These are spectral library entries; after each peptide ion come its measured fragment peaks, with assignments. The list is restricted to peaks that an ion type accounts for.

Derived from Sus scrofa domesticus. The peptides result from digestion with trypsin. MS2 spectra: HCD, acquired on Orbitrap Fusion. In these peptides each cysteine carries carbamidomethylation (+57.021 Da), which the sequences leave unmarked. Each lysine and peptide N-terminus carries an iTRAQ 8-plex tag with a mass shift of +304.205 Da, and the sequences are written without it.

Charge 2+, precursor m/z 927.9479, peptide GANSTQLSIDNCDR
175.119 (69%) y1 / 362.229 (45%) b1 / 405.273 (21%) a2 / 433.266 (21%) b2 / 547.195 (12%) y4-NH3 / 547.310 (22%) b3 / 564.220 (100%) y4 / 634.345 (13%) b4 / 679.247 (14%) y5 / 735.389 (8%) b5
863.452 (21%) b6 / 879.362 (26%) y7 / 918.946 (9%) precursor-H2O++ / 919.440 (18%) precursor-NH3++ / 976.540 (10%) b7 / 992.446 (17%) y8 / 1045.552 (8%) b8-H2O / 1120.511 (8%) y9 / 1221.549 (9%) y10 / 1291.680 (10%) b10
1308.587 (10%) y11 / 1422.635 (13%) y12
Chance of being right: 0.99